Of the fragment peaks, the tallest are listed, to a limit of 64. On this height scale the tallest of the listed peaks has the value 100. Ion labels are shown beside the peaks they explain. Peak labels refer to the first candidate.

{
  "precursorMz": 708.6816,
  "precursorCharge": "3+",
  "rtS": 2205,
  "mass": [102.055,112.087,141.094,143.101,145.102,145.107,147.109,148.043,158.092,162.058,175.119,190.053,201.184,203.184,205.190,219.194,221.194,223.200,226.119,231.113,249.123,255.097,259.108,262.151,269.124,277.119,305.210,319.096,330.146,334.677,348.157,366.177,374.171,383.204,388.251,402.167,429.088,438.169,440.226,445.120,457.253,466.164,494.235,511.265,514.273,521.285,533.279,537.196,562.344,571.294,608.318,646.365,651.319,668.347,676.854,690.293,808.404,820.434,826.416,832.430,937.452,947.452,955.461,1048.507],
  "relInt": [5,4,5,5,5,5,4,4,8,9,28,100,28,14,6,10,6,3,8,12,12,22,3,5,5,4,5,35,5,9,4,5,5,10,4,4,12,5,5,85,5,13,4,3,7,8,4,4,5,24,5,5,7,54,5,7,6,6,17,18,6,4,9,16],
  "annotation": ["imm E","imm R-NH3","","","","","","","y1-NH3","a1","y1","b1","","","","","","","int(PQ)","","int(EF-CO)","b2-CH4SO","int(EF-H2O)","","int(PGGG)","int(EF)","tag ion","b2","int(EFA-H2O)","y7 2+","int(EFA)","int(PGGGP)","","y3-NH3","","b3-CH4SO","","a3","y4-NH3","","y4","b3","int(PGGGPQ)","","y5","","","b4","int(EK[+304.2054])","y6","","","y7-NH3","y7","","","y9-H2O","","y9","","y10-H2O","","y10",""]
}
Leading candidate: [+42.0106]-M[+15.9949]EFAAEK[+304.2054]EGTPGGGPQR
Match confidence: 99%
Lower-ranked matches: nothing close
Elemental formula: C83[13C]7H142N25[15N]O31S; Monoisotopic mass: 2123.0260 Da; Explained intensity: 60%; From protein: Box C/D snoRNA protein 1 (Znhit6, F7F2A4); Position in protein: 1-17; Measured neutral mass: 2123.023 Da; Residues whose order the peaks leave open: A5-K7, G9-T10, G14-Q16

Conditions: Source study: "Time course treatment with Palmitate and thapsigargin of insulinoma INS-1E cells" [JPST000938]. The sample was obtained from Rattus rattus. Recorded for this sample: material: INS-1E insulinoma cells; strain: INS-1E. Cleaved with trypsin. Instrument: LTQ Orbitrap Velos (fragmentation by HCD).